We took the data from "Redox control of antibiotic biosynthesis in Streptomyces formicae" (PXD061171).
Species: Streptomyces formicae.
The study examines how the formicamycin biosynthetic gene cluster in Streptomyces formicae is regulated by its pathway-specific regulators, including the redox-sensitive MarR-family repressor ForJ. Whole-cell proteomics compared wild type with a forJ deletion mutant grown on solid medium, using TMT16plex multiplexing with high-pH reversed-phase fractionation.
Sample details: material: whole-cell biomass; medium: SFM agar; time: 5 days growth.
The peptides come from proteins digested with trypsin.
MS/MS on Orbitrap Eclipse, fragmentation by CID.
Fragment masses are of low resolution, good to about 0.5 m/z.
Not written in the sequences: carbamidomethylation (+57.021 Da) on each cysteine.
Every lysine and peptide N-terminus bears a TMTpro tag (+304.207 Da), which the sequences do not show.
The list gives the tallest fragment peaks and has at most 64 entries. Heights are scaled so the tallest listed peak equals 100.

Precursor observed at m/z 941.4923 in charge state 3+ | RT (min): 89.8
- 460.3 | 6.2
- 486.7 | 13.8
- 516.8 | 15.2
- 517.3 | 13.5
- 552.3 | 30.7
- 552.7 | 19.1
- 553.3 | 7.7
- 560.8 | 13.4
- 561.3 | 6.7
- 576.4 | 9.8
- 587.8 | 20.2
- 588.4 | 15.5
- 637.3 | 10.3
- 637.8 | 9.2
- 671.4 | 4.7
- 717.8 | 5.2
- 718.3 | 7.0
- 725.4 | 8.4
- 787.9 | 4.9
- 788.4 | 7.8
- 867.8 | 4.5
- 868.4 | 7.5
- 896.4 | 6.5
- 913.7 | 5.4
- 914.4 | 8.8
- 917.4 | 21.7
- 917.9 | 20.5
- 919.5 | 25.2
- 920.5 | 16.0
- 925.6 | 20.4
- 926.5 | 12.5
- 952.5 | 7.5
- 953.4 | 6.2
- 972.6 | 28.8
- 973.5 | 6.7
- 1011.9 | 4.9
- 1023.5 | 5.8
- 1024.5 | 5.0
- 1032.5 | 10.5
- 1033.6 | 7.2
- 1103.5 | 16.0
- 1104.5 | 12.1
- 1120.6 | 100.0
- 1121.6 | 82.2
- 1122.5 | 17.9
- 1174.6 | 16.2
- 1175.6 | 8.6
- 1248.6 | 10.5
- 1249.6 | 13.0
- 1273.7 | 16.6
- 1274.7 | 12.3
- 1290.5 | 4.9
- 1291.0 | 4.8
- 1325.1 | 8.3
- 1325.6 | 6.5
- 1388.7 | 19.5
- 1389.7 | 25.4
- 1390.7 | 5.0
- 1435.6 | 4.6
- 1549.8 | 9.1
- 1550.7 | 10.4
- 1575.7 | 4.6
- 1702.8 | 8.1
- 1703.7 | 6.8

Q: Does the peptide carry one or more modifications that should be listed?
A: No, none.

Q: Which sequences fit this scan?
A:
1) SIALDDIAAVDWQPAGGLENGHLR 99%

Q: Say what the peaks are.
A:
460.3: b6++
516.8: b7++
552.3: b8++
560.8: y11++
576.4: b3
587.8: b9++
637.3: b10++
671.4: b4-H2O
718.3: y13++
725.4: y6
788.4: b12++
896.4: y17++
919.5: b6
920.5: b6 isotope
1023.5: y10
1032.5: b7
1033.6: b7 isotope
1103.5: b8
1104.5: b8 isotope
1120.6: y11
1121.6: y11 isotope
1174.6: b9
1175.6: b9 isotope
1248.6: y12
1273.7: b10
1274.7: b10 isotope
1325.1: b23++
1388.7: b11
1549.8: y14
1550.7: y14 isotope
1702.8: b13
1703.7: b13 isotope

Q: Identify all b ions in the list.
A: b3, b6, b7, b8, b9, b10, b11, b12, b13 and b23.